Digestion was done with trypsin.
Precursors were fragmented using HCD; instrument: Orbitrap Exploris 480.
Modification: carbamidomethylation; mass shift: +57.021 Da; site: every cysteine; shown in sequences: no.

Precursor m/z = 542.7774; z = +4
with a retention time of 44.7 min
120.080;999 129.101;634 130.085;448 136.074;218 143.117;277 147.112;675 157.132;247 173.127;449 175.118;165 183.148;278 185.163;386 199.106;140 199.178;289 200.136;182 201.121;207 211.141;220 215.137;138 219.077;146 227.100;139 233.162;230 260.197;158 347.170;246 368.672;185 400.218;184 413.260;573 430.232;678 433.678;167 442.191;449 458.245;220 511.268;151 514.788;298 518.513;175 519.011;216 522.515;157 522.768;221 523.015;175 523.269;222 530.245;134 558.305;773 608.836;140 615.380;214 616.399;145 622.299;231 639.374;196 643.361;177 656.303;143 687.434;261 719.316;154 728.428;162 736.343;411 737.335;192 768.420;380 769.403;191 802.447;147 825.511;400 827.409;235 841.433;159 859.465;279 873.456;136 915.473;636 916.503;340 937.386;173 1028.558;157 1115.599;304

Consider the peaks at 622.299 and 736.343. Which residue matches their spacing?
The gap is 114.044, which matches asparagine (N), residue mass 114.043.

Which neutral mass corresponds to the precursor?
A neutral mass of 2167.080 Da follows from (m/z − 1.00728) × 4.

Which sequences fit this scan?
KAM[+15.9949]FQNM[+15.9949]AVSLFEHELIK
Chance of being right: 99%

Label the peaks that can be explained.
120.080: imm F, 129.101: y1-H2O, 130.085: y1-NH3, 147.112: y1, 200.136: b2, 260.197: y2, 347.170: b3, 368.672: b6 2+, 433.678: b7-NH3 2+, 442.191: b7 2+, 458.245: y7 2+, 514.788: y8 2+, 558.305: y9 2+, 622.299: b5, 639.374: y5, 643.361: y11 2+, 719.316: b6-NH3, 736.343: b6, 768.420: y6, 915.473: y7, 937.386: b8-NH3, 1028.558: y8, 1115.599: y9